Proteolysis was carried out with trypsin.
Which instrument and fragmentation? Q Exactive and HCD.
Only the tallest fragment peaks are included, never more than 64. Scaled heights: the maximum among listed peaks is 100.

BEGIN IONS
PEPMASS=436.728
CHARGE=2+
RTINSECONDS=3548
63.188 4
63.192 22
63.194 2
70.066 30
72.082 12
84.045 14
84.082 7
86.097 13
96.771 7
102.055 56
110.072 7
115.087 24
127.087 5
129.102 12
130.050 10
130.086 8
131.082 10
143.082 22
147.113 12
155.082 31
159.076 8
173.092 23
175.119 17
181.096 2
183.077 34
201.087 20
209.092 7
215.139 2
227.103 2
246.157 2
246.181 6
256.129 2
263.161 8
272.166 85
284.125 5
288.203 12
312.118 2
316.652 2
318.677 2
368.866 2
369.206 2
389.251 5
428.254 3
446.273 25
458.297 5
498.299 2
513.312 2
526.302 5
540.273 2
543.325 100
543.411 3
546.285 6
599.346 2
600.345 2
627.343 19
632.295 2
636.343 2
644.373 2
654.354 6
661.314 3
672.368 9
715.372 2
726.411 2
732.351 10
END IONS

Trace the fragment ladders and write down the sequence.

For precursor m/z 436.728 and charge 2+: neutral mass 871.441 Da.

y series from the C-terminal end, starting value H2O + H+ (19.018):
y1 175.119: +156.101 = R
y2 288.203: +113.084 = L/I
y3 389.251: +101.048 = T
y4 446.273: +57.022 = G
y5 543.325: +97.052 = P
y6 672.368: +129.043 = E
Whole peptide (MH+) minus the last y ion: 200.08 = tentatively A + E, order unknown

So far the sequence reads {200.08}EPGTLR, with masses in place of the unread parts. L = Leu or Ile.

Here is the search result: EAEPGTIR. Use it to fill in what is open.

EA accounts for the 200.08 gap (calc. 200.080).
Peptide mass: 871.440 Da (calculated).

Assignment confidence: 99%
Identified fragments:
- y1, 175.119
- y2, 288.203
- y3, 389.251
- y4, 446.273
- y5, 543.325
- y5^2, 272.166
- y6, 672.368
- b2, 201.087
- y5-NH3, 526.302
- y5-H2O^2, 263.161
- y6-H2O, 654.354
- b2-H2O, 183.077
- b3-H2O, 312.118
- a1, 102.055
- a2, 173.092
- internal-PG-CO, 127.087
- internal-GT-CO, 131.082
- internal-PG, 155.082
- internal-GT, 159.076
- internal-EP-H2O, 209.092
- internal-TI, 215.139
- internal-EP, 227.103
- internal-PGT, 256.129
- internal-EPG, 284.125
- P immonium, 70.066
- E-H2O immonium, 84.045
- L/I immonium, 86.097